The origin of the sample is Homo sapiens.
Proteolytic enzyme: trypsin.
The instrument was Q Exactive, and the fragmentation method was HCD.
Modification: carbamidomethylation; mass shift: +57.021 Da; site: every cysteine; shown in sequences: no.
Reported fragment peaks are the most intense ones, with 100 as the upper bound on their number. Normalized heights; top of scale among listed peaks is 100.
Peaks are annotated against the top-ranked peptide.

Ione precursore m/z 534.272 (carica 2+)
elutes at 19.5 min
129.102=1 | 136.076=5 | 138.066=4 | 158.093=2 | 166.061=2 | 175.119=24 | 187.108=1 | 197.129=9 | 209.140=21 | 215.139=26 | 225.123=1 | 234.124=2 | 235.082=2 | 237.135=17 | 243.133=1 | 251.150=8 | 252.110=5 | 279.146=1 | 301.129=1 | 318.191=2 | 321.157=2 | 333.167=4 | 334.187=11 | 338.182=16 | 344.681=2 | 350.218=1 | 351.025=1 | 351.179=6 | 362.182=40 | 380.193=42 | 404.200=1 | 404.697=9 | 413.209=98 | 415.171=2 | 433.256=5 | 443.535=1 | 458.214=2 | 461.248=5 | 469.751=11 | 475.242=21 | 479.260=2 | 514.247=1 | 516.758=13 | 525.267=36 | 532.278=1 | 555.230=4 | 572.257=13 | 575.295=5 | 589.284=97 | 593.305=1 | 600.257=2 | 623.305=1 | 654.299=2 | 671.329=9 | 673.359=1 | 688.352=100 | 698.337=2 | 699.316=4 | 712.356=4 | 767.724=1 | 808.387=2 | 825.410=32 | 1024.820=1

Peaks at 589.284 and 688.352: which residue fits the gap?
The match is valine (V): gap 99.068, residue mass 99.068.

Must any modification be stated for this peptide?
Modifications to report: none.

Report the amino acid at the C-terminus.
Residue: arginine (R).

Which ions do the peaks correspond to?
y1+ +R at 175.12; y2+ +Y at 338.18; y3+ +H at 475.24; y4+ +N at 589.28; y5+ +V at 688.35; y5++ at 344.68; y6+ +H at 825.41; y6++ at 413.21; y7++ +L at 469.75; b2+ +EL at 243.13; b3+ +H at 380.19; b4+ +V at 479.26; b5+ +N at 593.31; y1-NH3+ at 158.09; y2-NH3+ at 321.16; y3-NH3+ at 458.21; y4-NH3+ at 572.26; y5-NH3+ at 671.33; y6-NH3+ at 808.39; y6-NH3++ at 404.70; b2-H2O+ at 225.12; b3-H2O+ at 362.18; b4-H2O+ at 461.25; b5-H2O+ at 575.30; b6-H2O+ at 712.36; a2+ at 215.14; prec-H2O++ at 525.27; internal HV-CO at 209.14; internal HV at 237.14; internal LH at 251.15; internal NH at 252.11; internal HY at 301.13; internal LHV at 350.22; internal HVN at 351.18; internal NHY at 415.17; Y immonium at 136.08

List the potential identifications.
ELHVNHYR
How sure: high, 99%
Close rivals: none

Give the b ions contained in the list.
b2, b3, b4 and b5.

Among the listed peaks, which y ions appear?
y1, y2, y3, y4, y5, y6 and y7.

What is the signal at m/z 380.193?
Assignment for m/z 380.193: b3+, i.e. the first 3 residues (ELH), charge 1+.